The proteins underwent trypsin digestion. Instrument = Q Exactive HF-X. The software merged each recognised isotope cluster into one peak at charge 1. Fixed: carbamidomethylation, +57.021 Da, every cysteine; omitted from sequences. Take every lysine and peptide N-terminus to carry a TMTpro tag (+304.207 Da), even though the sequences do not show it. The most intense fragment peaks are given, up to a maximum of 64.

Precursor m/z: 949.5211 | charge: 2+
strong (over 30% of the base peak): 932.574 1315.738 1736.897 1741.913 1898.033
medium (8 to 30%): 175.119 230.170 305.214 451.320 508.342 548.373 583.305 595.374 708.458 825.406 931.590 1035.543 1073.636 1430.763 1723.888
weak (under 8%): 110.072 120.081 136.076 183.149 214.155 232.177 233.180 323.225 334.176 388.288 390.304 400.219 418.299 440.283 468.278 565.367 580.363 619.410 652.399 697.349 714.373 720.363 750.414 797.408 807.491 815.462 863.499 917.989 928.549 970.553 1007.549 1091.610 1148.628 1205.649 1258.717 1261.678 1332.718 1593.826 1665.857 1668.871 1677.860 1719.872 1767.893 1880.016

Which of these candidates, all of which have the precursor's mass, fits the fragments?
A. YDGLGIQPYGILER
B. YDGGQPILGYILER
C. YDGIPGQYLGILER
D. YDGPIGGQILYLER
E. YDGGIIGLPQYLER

Pick B, YDGGQPILGYILER. Totals of matched b and y ions: 9 for A, 14 for B, 9 for C, 8 for D and 8 for E.

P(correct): 99%
Fragment ions: 136.076 -> imm. Y, 175.119 -> y1, 305.214 -> whole tag, 334.176 -> int LGY, 400.219 -> y3-NH3, 440.283 -> a1, 468.278 -> b1, 583.305 -> b2, 697.349 -> b4, 750.414 -> y6, 797.408 -> a5, 825.406 -> b5, 863.499 -> y7, 1007.549 -> a7, 1035.543 -> b7, 1073.636 -> y9, 1148.628 -> b8, 1205.649 -> b9, 1258.717 -> y11, 1315.738 -> y12, 1430.763 -> y13, 1898.033 -> precursor